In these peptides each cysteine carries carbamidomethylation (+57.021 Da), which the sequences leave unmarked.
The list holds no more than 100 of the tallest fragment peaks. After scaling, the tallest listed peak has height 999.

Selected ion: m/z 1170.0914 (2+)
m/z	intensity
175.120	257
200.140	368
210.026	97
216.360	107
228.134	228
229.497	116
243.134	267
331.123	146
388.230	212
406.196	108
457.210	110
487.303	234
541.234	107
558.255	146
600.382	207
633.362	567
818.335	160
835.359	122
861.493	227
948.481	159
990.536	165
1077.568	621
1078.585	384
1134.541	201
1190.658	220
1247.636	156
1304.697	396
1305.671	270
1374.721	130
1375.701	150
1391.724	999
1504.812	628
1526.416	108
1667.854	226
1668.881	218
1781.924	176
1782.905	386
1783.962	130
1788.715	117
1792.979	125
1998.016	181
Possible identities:
1. NINDTNYLSNLSENFIVNVR, probability 99%
PTMs: none | Termini: one end was not made by the enzyme | Order not fixed by the main ion series: N1-I2, N14-F15, N18-V19
Fragment assignments: 175.12 -> y1, 200.14 -> a2, 228.13 -> b2, 331.12 -> internal NDT, 388.23 -> y3, 457.21 -> b4, 487.30 -> y4, 541.23 -> b5-NH3, 558.26 -> b5, 600.38 -> y5, 818.34 -> b7-NH3, 835.36 -> b7, 861.49 -> y7, 990.54 -> y8, 1077.57 -> y9, 1190.66 -> y10, 1304.70 -> y11, 1374.72 -> y12-NH3, 1391.72 -> y12, 1504.81 -> y13, 1667.85 -> y14, 1781.92 -> y15, 1998.02 -> y17

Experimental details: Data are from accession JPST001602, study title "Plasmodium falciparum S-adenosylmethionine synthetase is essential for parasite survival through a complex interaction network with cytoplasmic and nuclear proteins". Experimental condition: organism: Plasmodium falciparum; strain: NF54; extract: streptavidin pull-down of biotinylated proteins; method: nanoLC-MS/MS Orbitrap Exploris 480 DDA positive mode. Enzyme used for proteolysis: trypsin. Precursor fragmentation: HCD.